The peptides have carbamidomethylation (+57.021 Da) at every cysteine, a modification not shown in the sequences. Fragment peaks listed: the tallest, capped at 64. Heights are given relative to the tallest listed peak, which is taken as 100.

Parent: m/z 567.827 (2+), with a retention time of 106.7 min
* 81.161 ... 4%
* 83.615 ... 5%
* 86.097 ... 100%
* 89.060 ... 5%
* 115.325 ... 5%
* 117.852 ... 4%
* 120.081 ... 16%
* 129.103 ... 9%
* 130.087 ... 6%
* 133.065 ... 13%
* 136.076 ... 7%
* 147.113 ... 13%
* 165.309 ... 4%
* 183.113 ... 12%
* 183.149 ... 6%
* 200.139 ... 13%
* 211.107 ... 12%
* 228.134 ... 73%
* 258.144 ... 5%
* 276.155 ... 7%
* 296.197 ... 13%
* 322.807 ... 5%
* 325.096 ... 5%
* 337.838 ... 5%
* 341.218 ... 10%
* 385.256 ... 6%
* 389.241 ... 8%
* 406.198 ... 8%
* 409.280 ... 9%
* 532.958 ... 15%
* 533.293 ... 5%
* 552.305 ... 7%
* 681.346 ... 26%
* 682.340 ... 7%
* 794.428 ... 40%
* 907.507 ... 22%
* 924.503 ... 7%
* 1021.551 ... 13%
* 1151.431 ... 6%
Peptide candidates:
#1 LNILEYLEK: high, 99%
Explained intensity: 70%
Backbone bonds with an ion: 8 of 8
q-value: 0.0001
Species: Saccharomyces cerevisiae
Neutral mass: 1133.639 Da
Residues whose order the peaks leave open: none
Identified fragments:
  86.10 immonium L/I
  129.10 y1-H2O
  130.09 y1-NH3
  136.08 immonium Y
  147.11 y1
  200.14 a2
  211.11 b2-NH3
  228.13 b2
  258.14 y2-H2O
  276.16 y2
  341.22 b3
  389.24 y3
  406.20 internal LEY
  552.31 y4
  681.35 y5
  794.43 y6
  907.51 y7
  1021.55 y8

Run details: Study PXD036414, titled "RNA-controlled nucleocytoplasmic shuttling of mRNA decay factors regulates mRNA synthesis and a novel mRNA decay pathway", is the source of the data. The biological source of the sample is Saccharomyces cerevisiae. Sample conditions: treatment: anti-FLAG pull-down (bait Xrn1-FLAG); extract: SDS-PAGE in-gel tryptic digest. Proteins were digested with trypsin. Instrument: Q Exactive, HCD.